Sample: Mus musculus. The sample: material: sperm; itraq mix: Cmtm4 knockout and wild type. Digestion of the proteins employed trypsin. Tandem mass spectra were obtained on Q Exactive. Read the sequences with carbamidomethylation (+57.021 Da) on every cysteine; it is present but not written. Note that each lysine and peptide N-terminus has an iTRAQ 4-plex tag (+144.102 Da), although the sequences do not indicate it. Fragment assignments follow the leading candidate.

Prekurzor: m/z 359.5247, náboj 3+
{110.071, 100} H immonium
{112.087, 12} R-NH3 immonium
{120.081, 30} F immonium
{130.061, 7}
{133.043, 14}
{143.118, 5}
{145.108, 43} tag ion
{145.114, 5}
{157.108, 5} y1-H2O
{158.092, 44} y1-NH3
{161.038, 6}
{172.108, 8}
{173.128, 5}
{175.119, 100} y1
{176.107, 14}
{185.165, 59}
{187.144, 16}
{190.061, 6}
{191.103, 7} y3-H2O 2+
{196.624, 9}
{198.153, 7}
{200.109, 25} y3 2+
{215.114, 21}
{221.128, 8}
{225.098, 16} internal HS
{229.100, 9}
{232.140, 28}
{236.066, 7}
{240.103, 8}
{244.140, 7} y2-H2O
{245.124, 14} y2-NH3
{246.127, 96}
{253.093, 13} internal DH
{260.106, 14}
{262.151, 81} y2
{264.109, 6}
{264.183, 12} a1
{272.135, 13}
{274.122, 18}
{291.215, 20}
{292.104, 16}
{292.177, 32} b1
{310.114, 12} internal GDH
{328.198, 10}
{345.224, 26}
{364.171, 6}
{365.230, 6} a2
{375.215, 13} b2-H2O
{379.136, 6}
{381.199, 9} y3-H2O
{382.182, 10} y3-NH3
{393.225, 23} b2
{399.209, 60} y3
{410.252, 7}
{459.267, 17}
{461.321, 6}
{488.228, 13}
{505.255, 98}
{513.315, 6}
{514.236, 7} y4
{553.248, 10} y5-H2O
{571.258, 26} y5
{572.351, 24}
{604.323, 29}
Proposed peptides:
#1 FTIGDHSR [confident]
Mods: only the fixed ones
Molecular formula: C44[13C]3H73N14[15N]O14
Intensity explained: 52%
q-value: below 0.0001
Protein: WD repeat-containing protein 1 (Wdr1, O88342)
Protein positions: 183-190
Taxon: Mus musculus